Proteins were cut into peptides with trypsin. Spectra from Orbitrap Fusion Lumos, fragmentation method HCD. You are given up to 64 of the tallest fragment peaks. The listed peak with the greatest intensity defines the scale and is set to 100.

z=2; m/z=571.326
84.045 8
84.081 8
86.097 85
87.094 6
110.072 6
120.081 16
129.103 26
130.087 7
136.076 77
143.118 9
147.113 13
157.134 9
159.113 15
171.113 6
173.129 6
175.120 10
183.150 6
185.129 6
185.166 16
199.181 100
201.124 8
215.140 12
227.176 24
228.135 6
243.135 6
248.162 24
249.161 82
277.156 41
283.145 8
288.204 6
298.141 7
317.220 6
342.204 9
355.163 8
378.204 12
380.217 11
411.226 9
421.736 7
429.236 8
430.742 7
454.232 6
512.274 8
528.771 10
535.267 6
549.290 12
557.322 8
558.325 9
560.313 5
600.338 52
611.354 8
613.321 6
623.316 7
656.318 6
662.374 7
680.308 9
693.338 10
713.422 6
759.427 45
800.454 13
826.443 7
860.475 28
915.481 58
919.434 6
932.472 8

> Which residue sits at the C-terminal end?
That is lysine (K).

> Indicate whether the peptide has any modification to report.
Modifications to report: none.

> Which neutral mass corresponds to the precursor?
That works out to 1140.637 Da: (m/z − 1.00728) × 2.

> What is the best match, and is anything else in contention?
1) LIDSLPADAVK (confidence 99%)

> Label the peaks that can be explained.
199.18 = a2+ | 86.10 = immonium L/I | 915.48 = y9+ | 600.34 = y6+ | 129.10 = y1-H2O+ | 227.18 = b2+ | 147.11 = y1+ | 800.45 = y8+ | 342.20 = b3+ | 411.23 = b4-H2O+ | 355.16 = PADA internal | 84.08 = immonium K-NH3 | 429.24 = b4+ | 130.09 = y1-NH3+ | 713.42 = y7+ | 454.23 = PADAV internal | 317.22 = y3+

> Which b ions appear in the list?
b2, b3 and b4.

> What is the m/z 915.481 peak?
Ion: y9+. m/z: 915.481. Corresponds to the last 9 residues (DSLPADAVK), charge 1+.

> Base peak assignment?
m/z 199.181, ion a2+, the first 2 residues (LI), charge 1+, minus CO.